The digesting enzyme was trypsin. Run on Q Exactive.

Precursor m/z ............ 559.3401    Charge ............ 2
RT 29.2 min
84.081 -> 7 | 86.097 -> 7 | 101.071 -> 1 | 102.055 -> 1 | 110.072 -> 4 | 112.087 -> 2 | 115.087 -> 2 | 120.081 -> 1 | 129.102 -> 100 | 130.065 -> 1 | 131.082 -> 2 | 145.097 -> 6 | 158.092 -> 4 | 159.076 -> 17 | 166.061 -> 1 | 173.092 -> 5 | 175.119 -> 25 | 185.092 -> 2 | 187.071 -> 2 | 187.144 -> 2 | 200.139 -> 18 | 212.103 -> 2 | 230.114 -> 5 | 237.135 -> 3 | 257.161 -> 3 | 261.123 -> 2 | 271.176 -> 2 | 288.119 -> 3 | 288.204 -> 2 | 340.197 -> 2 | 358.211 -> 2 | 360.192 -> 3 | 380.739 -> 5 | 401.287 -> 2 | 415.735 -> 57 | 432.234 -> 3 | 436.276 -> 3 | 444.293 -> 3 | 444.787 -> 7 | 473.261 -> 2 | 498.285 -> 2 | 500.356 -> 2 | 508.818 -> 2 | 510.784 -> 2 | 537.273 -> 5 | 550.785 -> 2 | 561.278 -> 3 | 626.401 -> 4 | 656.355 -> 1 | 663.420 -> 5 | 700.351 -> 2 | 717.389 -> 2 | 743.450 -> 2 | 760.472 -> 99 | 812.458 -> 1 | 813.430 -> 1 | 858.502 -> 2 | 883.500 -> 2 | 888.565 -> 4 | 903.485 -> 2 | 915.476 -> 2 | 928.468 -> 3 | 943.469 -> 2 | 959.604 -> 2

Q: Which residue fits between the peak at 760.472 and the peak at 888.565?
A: A gap of 128.093 fits lysine (K), residue mass 128.095.

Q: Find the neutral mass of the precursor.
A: Neutral mass = 2 × (m/z − 1.00728) = 1116.666 Da.

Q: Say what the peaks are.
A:
175.119,y1
288.204,y2
401.287,y3
500.356,y4
663.420,y5
760.472,y6
380.739,y6^2+
888.565,y7
444.787,y7^2+
959.604,y8
508.818,y9^2+
159.076,b2
230.114,b3
358.211,b4
717.389,b7
158.092,y1-NH3
271.176,y2-NH3
743.450,y6-NH3
436.276,y7-NH3^2+
212.103,b3-H2O
340.197,b4-H2O
812.458,b8-H2O
131.082,a2
200.139,internal-AK
257.161,internal-GAK
261.123,internal-PY
360.192,internal-PYV
84.081,imm K-NH3
86.097,imm L/I
112.087,imm R-NH3

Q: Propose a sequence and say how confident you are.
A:
1. TGAKPYVLLR	confident
Likely interfering peptide: TADIREWAR [z=2] - b2 173.092, b3 288.119, y3 432.234, y4 561.278, b8 943.469